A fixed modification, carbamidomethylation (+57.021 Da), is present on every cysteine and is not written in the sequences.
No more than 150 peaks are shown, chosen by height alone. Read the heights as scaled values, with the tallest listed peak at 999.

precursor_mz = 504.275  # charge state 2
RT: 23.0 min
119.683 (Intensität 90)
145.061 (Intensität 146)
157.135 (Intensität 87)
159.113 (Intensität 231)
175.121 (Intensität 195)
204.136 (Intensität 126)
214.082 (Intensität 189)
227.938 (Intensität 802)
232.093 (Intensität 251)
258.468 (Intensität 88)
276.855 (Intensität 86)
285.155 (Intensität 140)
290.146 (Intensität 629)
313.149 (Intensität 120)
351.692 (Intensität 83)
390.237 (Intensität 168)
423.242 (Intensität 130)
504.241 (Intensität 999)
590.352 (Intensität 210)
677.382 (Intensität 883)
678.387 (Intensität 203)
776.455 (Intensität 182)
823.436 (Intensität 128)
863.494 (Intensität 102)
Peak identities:
- 204.136: y2 +GK
- 390.237: y4 +SV
- 590.352: y6 +SL
- 677.382: y7 +S
- 776.455: y8 +V
- 863.494: y9 +S
- 145.061: b2 +SG
- 232.093: b3 +S
- 423.242: y9-H2O 2+
- 214.082: b3-H2O
- 313.149: b4-H2O
- 678.387: y7 M+1
Assignment: SGSVSSLSVGK
Certainty: very strong, 99%
Calculated mass: 1006.5295 Da | Explained intensity: 43% | Bond coverage: 6 of 10 | Source protein: Coiled-coil domain-containing protein 136 isoform X11 (Ccdc136, A0AAX6RA53) | Position in protein: 99-109 | Taxon: Heterocephalus glaber | Neutral mass: 1006.535 Da | Order taken from the database: S1-G2, S6-L7, S8-V9, G10-K11

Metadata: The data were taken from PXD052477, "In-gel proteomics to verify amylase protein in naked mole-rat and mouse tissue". The study covers Mus musculus and Heterocephalus glaber. The sample: extract: in-gel tryptic digest. Protease: trypsin. How were the spectra acquired? On Orbitrap Exploris 480, using HCD.